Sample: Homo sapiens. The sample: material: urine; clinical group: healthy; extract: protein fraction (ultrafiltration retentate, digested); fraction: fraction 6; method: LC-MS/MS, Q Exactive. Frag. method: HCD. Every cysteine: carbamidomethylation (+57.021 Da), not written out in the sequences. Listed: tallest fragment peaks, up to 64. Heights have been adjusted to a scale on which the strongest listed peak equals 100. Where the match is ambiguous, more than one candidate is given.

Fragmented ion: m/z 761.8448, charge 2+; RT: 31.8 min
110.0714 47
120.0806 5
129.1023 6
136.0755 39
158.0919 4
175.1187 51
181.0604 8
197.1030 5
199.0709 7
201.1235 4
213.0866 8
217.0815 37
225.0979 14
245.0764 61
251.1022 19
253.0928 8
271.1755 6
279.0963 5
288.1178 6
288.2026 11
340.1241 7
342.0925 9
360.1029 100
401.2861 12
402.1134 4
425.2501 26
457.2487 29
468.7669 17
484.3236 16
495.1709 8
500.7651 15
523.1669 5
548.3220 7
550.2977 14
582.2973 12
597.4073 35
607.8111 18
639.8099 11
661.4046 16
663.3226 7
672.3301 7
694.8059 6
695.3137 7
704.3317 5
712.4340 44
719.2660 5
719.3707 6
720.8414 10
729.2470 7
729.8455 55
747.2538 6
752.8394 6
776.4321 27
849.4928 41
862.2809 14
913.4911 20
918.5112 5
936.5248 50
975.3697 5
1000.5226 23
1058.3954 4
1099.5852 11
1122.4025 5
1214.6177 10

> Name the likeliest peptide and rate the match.
DEDYSHDLM[Oxidation]LLR
Reliability: almost certain

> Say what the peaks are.
| m/z | ion |
|---|---|
| 360.10 | b3 |
| 245.08 | b2 |
| 729.85 | p-CH4SO^2 |
| 175.12 | y1 |
| 936.52 | y8-CH4SO |
| 110.07 | imm. H |
| 712.43 | y6-CH4SO |
| 849.49 | y7-CH4SO |
| 136.08 | imm. Y |
| 217.08 | a2 |
| 597.41 | y5-CH4SO |
| 457.25 | y7^2 |
| 776.43 | y6 |
| 425.25 | y7-CH4SO^2 |
| 1000.52 | y8 |
| 913.49 | y7 |
| 251.10 | int. YS |
| 607.81 | y10-CH4SO^2 |
| 468.77 | y8-CH4SO^2 |
| 661.40 | y5 |
| 484.32 | y4-CH4SO |
| 500.77 | y8^2 |
| 550.30 | y9-CH4SO^2 |
| 862.28 | b7 |
| 225.10 | int. SH |
| 582.30 | y9^2 |
| 401.29 | y3 |
| 288.20 | y2 |
| 639.81 | y10^2 |
| 1099.59 | y9-CH4SO |
| 1214.62 | y10-CH4SO |
| 342.09 | b3-H2O |
| 253.09 | int. HD |
| 495.17 | a4 |
| 672.33 | y11-CH4SO^2 |
| 729.25 | b6-H2O |
| 340.12 | int. SHD |
| 548.32 | y4 |
| 752.84 | p-H2O^2 |
| 271.18 | y2-NH3 |
| 747.25 | b6 |
| 197.10 | int. SH-CO |
| 704.33 | y11^2 |
| 975.37 | b8 |
| 1122.40 | b9 |
| 279.10 | int. DY |
| 719.27 | a6 |
| 523.17 | b4 |
| 158.09 | y1-NH3 |